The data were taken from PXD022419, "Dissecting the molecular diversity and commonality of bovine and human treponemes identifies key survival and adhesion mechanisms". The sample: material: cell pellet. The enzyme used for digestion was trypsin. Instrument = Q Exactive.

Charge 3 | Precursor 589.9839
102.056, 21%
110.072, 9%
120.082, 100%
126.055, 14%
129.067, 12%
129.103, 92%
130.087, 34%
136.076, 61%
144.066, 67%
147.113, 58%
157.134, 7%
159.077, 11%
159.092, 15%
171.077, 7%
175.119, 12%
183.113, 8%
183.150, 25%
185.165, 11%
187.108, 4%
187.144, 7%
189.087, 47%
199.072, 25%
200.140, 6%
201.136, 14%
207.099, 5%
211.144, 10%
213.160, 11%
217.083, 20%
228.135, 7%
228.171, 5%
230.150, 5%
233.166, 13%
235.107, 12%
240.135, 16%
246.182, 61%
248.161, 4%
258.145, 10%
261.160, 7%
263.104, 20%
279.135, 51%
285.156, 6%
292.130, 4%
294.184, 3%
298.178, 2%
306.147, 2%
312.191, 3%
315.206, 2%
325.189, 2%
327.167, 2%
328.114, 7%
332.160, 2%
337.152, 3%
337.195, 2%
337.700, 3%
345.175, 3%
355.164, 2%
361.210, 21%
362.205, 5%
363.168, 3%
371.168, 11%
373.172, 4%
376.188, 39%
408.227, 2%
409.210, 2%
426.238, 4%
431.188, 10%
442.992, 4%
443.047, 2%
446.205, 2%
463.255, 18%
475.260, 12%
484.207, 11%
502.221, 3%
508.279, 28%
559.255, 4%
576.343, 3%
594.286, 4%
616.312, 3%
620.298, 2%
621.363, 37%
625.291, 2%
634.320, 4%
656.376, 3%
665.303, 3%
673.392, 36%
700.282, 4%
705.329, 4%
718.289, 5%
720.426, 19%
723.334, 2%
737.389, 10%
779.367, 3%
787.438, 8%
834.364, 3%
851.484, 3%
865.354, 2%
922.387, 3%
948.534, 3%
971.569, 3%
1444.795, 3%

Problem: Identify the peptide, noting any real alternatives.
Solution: TGVFTGAYAINPLTNTK
Assignment confidence: secure

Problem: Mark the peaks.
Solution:
mz,ion
120.082,Imm-F
129.103,y1-H2O
130.087,y1-NH3
136.076,Imm-Y
147.113,y1
159.077,b2
230.150,a3
240.135,b3-H2O
248.161,y2
258.145,b3
292.130,int. GAY
294.184,int. PLT-H2O
306.147,int. FTG
312.191,int. PLT
325.189,int. INP
337.195,y6²⁺
345.175,y3-NH3
362.205,y3
363.168,int. GAYA
426.238,int. NPLT
463.255,y4
576.343,y5
616.312,b7-H2O
634.320,b7
673.392,y6
779.367,b8-H2O
787.438,y7
971.569,y9
Likely interfering peptide: DTEEKDFGQVLFDVK/3 at m/z 590.63, with b2 217.083, y2 246.182, y3 361.210, y4 508.279, y5 621.363, b6 718.289, b8 922.387